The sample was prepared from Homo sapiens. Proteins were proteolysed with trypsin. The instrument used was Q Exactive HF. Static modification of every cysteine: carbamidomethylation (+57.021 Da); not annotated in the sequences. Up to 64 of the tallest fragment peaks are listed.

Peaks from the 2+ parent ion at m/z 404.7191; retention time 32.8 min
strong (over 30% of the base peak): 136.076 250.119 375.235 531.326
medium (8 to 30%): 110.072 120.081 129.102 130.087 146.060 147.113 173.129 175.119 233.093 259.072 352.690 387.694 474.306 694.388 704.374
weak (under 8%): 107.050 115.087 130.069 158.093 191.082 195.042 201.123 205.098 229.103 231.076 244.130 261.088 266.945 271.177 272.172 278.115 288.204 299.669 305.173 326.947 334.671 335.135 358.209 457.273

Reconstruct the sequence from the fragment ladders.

A neutral mass of 807.424 Da follows from the precursor at m/z 404.7191 with charge 2+.

y ions: C-terminus first, starting mass water plus a proton (19.018):
y1 175.119: +156.101 = R
y2 288.204: +113.085 = L/I
y3 375.235: +87.031 = S
y4 474.306: +99.071 = V
y5 531.326: +57.020 = G
y6 694.388: +163.062 = Y
Mass difference, last y ion to MH+: 114.04 = N

b ions: N-terminus first, starting mass one proton (1.007):
b2 278.115: +277.108 = possibly N + Y
b3 335.135: +57.020 = G

Matched to NYGVSIR, 807.424 Da calc. The masses do not tell L from I, so that choice is not read from the ladders.

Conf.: near certain, 99%
Ions assigned: 531.326 = y5, 136.076 = immonium Y, 250.119 = a2, 375.235 = y3, 175.119 = y1, 474.306 = y4, 694.388 = y6, 173.129 = int(SI-CO), 288.204 = y2, 271.177 = y2-NH3, 335.135 = b3, 358.209 = y3-NH3, 201.123 = int(SI), 278.115 = b2, 158.093 = y1-NH3, 261.088 = b2-NH3, 244.130 = int(GVS), 457.273 = y4-NH3